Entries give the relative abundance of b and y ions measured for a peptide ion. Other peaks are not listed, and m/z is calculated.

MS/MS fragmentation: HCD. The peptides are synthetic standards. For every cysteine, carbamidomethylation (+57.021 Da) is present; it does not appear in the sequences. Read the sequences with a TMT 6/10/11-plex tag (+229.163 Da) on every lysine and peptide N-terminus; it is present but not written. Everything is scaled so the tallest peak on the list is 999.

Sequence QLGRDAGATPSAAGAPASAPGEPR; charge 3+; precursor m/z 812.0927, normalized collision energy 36
[
175.119/62 [y1]
272.172/624 [y2]
278.148/16 [y5 2+]
342.721/16 [b4 2+]
358.229/62 [b1]
400.235/125 [b5 2+]
441.227/140 [y9 2+]
464.264/16 [b7 2+]
471.313/31 [b2]
499.783/62 [b8 2+]
550.307/172 [b9 2+]
555.289/265 [y5]
598.833/31 [b10 2+]
626.326/94 [y6]
642.349/297 [b11 2+]
668.336/16 [y15 2+]
677.867/343 [b12 2+]
713.386/453 [b13 2+]
741.897/687 [b14 2+]
777.415/531 [b15 2+]
784.395/156 [y8]
799.462/31 [b5]
825.942/16 [b16 2+]
861.460/62 [b17 2+]
881.448/999 [y9]
904.976/62 [b18 2+]
927.521/16 [b7]
940.495/62 [b19 2+]
952.485/94 [y10]
982.483/47 [y22 2+]
998.558/47 [b8]
1009.506/359 [y11]
1039.025/47 [y23 2+]
1080.543/219 [y12]
1082.053/62 [b22 2+]
1099.606/156 [b9]
1130.580/31 [b23 2+]
1151.580/94 [y13]
1238.612/94 [y14]
1283.691/16 [b11]
1335.665/172 [y15]
1354.728/31 [b12]
1425.765/31 [b13]
1482.786/47 [b14]
1553.823/94 [b15]
1635.808/31 [y19]
]

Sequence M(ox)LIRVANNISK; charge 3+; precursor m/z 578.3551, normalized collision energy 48
[
376.276/539 [y1]
377.206/140 [b1]
380.241/20 [b4 2+]
463.308/999 [y2]
490.290/130 [b2]
565.846/30 [y8 2+]
576.392/180 [y3]
603.374/40 [b3]
622.388/80 [y9 2+]
678.930/70 [y10 2+]
690.435/110 [y4]
804.478/70 [y5]
875.515/70 [y6]
974.583/60 [y7]
1157.666/20 [b8]
]

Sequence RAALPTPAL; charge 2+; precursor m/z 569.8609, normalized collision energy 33
[
132.102/30 [y1]
203.139/70 [y2]
300.192/999 [y3]
321.218/90 [b4 2+]
369.745/150 [b5 2+]
386.271/30 [b1]
401.239/30 [y4]
420.269/420 [b6 2+]
468.795/140 [b7 2+]
498.292/50 [y5]
504.314/729 [b8 2+]
528.346/30 [b3]
611.376/10 [y6]
641.430/140 [b4]
839.530/270 [b6]
1007.620/20 [b8]
]

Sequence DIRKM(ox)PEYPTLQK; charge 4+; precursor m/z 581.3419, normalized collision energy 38
[
252.671/30 [y2 2+]
307.695/50 [b3 2+]
309.213/20 [y3 2+]
324.552/20 [b4 3+]
345.197/979 [b1]
373.563/30 [b5 3+]
376.276/979 [y1]
408.263/120 [y5 2+]
448.928/170 [b7 3+]
458.281/50 [b2]
486.324/130 [b4 2+]
489.795/20 [y6 2+]
504.334/999 [y2]
535.634/60 [b9 3+]
554.316/40 [y7 2+]
559.841/20 [b5 2+]
569.316/60 [b10 3+]
570.328/40 [y10 3+]
607.011/10 [b11 3+]
608.368/10 [b6 2+]
614.382/30 [b3]
617.418/480 [y3]
622.362/20 [y11 3+]
660.057/10 [y12 3+]
672.889/60 [b7 2+]
718.466/230 [y4]
754.421/40 [b8 2+]
802.947/10 [b9 2+]
815.519/190 [y5]
853.471/20 [b10 2+]
978.582/30 [y6]
1204.677/20 [y8]
]

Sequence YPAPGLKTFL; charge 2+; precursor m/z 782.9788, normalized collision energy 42
[
279.170/20 [y2]
393.234/999 [b1]
490.286/180 [b2]
502.821/70 [y7 2+]
561.323/230 [b3]
593.373/50 [b7 2+]
643.897/20 [b8 2+]
715.398/50 [b5]
737.476/190 [y4]
828.482/50 [b6]
850.560/60 [y5]
907.581/70 [y6]
1004.634/460 [y7]
1075.671/70 [y8]
1172.724/180 [y9]
]

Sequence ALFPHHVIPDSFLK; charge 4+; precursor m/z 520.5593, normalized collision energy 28
[
245.184/100 [y2 2+]
318.718/30 [y3 2+]
376.276/999 [y1]
452.926/10 [b10 3+]
466.769/170 [b6 2+]
468.274/40 [y6 2+]
481.936/30 [b11 3+]
489.360/679 [y2]
561.360/20 [b3]
572.845/859 [b8 2+]
574.350/20 [y8 2+]
621.371/10 [b9 2+]
636.428/50 [y3]
678.885/140 [b10 2+]
722.401/320 [b11 2+]
795.471/50 [b5]
795.935/170 [b12 2+]
932.530/10 [b6]
1031.599/30 [b7]
1144.683/20 [b8]
]

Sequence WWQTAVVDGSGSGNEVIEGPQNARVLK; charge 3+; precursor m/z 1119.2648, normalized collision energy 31
[
376.276/166 [y1]
416.250/166 [b1]
606.375/666 [y9 2+]
730.387/166 [b3]
902.472/333 [b5]
1001.541/333 [b6]
1071.079/999 [y19 2+]
1100.609/333 [b7]
1128.593/166 [y20 2+]
1178.127/333 [y21 2+]
1211.742/166 [y9]
1215.636/500 [b8]
1227.661/166 [y22 2+]
1313.703/166 [y24 2+]
]

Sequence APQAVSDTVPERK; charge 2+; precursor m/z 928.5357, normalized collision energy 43
[
301.207/999 [b1]
376.276/509 [y1]
398.260/90 [b2]
479.798/120 [y6 2+]
526.319/290 [b3]
532.377/270 [y2]
597.356/240 [b4]
665.880/50 [y10 2+]
696.424/110 [b5]
758.472/290 [y4]
778.436/120 [y12 2+]
857.541/80 [y5]
898.483/160 [b7]
958.588/529 [y6]
999.531/50 [b8]
1160.647/140 [y8]
1330.753/70 [y10]
1555.864/70 [y12]
]

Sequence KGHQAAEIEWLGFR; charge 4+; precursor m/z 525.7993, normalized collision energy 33
[
175.119/90 [y1]
246.650/10 [y4 2+]
303.861/150 [b4 3+]
322.187/30 [y2]
327.540/200 [b5 3+]
351.219/130 [b6 3+]
379.209/370 [y3]
391.258/160 [b3 2+]
394.233/200 [b7 3+]
431.927/30 [b8 3+]
455.287/140 [b4 2+]
474.942/20 [b9 3+]
490.806/190 [b5 2+]
492.293/280 [y4]
526.324/999 [b6 2+]
536.968/20 [b10 3+]
590.846/809 [b7 2+]
647.388/190 [b8 2+]
678.372/260 [y5]
711.909/360 [b9 2+]
804.949/20 [b10 2+]
807.415/130 [y6]
920.499/30 [y7]
1049.542/20 [y8]
]

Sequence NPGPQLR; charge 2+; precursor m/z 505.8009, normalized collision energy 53
[
175.119/559 [y1]
288.203/70 [y2]
344.213/999 [b1]
441.266/120 [b2]
498.287/629 [b3]
513.314/90 [y4]
570.336/60 [y5]
595.340/30 [b4]
667.389/190 [y6]
723.399/30 [b5]
]

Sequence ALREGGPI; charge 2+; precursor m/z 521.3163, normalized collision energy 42
[
229.155/999 [y2]
286.176/90 [y3]
301.207/250 [b1]
350.221/90 [b4 2+]
378.732/70 [b5 2+]
407.243/150 [b6 2+]
414.291/200 [b2]
455.769/90 [b7 2+]
472.240/20 [y5]
628.341/80 [y6]
741.425/90 [y7]
813.478/80 [b6]
]

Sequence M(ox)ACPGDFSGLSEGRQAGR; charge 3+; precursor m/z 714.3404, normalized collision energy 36
[
175.119/300 [y1]
232.140/50 [y2]
303.178/60 [y3]
322.683/270 [y6 2+]
377.206/60 [b1]
430.720/20 [y8 2+]
431.236/80 [y4]
448.243/50 [b2]
487.262/30 [y9 2+]
515.773/50 [y10 2+]
559.289/50 [y11 2+]
608.273/180 [b3]
632.823/999 [y12 2+]
644.359/60 [y6]
690.337/30 [y13 2+]
718.847/30 [y14 2+]
767.374/400 [y15 2+]
847.389/130 [y16 2+]
860.433/60 [y8]
877.375/180 [b6]
882.908/320 [y17 2+]
1030.539/30 [y10]
1117.571/30 [y11]
1168.496/40 [b9]
1264.639/50 [y12]
]

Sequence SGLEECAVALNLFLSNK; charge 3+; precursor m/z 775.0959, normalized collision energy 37
[
317.202/40 [b1]
376.276/509 [y1]
487.308/170 [b3]
490.319/370 [y2]
577.351/999 [y3]
616.350/210 [b4]
690.435/599 [y4]
745.393/260 [b5]
837.503/569 [y5]
854.469/50 [y13 2+]
905.424/260 [b6]
950.587/110 [y6]
976.461/789 [b7]
1064.630/170 [y7]
1075.529/380 [b8]
1146.566/440 [b9]
1177.714/40 [y8]
1248.751/30 [y9]
1259.650/70 [b10]
1373.693/50 [b11]
]